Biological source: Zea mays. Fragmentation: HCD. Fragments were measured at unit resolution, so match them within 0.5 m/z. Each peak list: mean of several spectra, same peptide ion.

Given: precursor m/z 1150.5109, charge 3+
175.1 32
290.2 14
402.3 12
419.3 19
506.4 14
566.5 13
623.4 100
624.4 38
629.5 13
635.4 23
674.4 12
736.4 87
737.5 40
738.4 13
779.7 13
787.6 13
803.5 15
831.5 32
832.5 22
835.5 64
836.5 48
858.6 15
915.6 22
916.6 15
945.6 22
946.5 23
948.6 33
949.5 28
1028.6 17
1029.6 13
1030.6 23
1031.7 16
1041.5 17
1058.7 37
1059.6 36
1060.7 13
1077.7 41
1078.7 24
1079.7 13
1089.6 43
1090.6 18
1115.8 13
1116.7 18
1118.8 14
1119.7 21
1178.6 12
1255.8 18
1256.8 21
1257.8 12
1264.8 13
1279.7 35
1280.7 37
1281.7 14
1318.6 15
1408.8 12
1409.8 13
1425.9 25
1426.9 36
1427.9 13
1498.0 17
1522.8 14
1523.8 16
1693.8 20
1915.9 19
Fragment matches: 290.2 (y2), 419.3 (y3), 566.5 (y4), 623.4 (y5), 736.4 (y6), 835.5 (y7), 948.6 (y8), 1077.7 (y9), 1279.7 (y11), 1408.8 (y12), 1522.8 (y13), 506.4 (b4), 635.4 (b5), 831.5 (b7), 946.5 (b8), 1116.7 (b10), 1318.6 (b12), 1693.8 (b15), 402.3 (y3-NH3), 803.5 (a7), 175.1 (y1 or a2), 624.4 (y5 iso1), 737.5 (y6 iso1), 832.5 (b7 iso1), 1078.7 (y9 iso1), 1409.8 (y12 iso1), 1523.8 (y13 iso1)
What it could be:
- SDFREPVN[Deamidated]IGSDEM[Oxidation]VSM[Oxidation]NEMAEIVLGFEDR [fair]
- SDFREPVNIGSDEM[Oxidation]VSM[Oxidation]N[Deamidated]EMAEIVLGFEDR [speculative]